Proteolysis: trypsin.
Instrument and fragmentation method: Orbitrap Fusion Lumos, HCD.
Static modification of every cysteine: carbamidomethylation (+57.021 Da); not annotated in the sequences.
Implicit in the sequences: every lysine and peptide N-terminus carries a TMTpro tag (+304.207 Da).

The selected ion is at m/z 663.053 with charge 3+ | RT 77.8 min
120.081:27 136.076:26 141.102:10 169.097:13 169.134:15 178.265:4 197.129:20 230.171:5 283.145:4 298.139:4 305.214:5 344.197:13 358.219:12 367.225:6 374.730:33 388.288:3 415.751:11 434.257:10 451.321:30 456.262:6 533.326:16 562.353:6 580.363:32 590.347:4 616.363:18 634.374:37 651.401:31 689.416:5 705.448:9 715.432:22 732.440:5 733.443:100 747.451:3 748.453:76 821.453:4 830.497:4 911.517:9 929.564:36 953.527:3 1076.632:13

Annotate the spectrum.
imm F (120.081), imm Y (136.076), PA-CO internal (141.102), PA internal (169.097), VP-CO internal (169.134), VP internal (197.129), PAE internal (298.139), intact tag (305.214), PVF internal (344.197), y4^2 (374.730), b1 (434.257), y1 (451.321), y5^2 (456.262), b2 (533.326), y2-H2O (562.353), y2 (580.363), b3-H2O (616.363), b3 (634.374), y3 (651.401), a4 (705.448), b4-H2O (715.432), b4 (733.443), y4 (748.453), b5 (830.497), y5 (911.517), b6 (929.564), b7 (1076.632)

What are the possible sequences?
EVTVPVFYPAEK
Confidence in the match: confident, 99%

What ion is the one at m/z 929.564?
The peak at m/z 929.564 is b6: the first 6 residues (EVTVPV), charge 1+.

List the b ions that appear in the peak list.
b1, b2, b3, b4, b5, b6 and b7.